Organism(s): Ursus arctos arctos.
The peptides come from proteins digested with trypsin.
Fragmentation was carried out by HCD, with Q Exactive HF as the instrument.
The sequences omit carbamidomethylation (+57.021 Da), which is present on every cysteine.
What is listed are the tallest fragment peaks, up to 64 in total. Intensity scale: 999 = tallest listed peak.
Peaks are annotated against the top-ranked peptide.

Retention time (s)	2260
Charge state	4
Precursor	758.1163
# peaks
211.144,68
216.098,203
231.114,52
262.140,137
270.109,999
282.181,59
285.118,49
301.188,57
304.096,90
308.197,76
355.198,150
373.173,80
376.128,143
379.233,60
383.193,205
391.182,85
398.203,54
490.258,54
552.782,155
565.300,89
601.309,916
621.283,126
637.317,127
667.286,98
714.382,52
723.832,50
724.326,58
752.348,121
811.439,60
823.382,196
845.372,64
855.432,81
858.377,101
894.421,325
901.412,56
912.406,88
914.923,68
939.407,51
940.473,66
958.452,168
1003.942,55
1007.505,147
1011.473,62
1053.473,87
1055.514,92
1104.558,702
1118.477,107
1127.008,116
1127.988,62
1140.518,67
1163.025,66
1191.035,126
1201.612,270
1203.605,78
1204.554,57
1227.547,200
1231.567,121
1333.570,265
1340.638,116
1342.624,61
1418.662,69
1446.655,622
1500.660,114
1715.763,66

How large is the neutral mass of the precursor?
Multiplying (m/z − 1.00728) by 4 gives a neutral mass of 3028.436 Da.

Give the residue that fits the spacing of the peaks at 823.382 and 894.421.
The spacing comes out at 71.039. That corresponds to alanine (A), residue mass 71.037.

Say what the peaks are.
  262.140 y2 +DK
  391.182 y3 +E
  637.317 y5 +FV
  752.348 y6 +D
  823.382 y7 +A
  894.421 y8 +A
  1007.505 y9 +L
  1104.558 y10 +P
  552.782 y10^2
  1201.612 y11 +P
  601.309 y11^2
  216.098 b2 +SQ
  376.128 b3 +C
  1333.570 b11
  667.286 b11^2
  1446.655 b12 +L
  723.832 b12^2
  1715.763 b15 +PGD
  858.377 b15^2
  914.923 b16^2 +L
  373.173 y3-H2O
  1418.662 a12
  211.144 int LP
  270.109 int PGD
  282.181 int PLA
  308.197 int LPP
  379.233 int PPLA
  383.193 int LPGD
  565.300 int PPLAAD

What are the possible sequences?
  SQCLSEVERDELPGDLPPLAADFVEDK: confident

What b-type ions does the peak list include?
b2, b3, b11, b12, b15 and b16.

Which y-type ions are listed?
y2, y3, y5, y6, y7, y8, y9, y10 and y11.

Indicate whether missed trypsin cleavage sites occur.
The enzyme failed to cut after R9, giving a count of 1.

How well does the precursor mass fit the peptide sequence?
m/z (calc) = 758.1157; error = +0.8 ppm.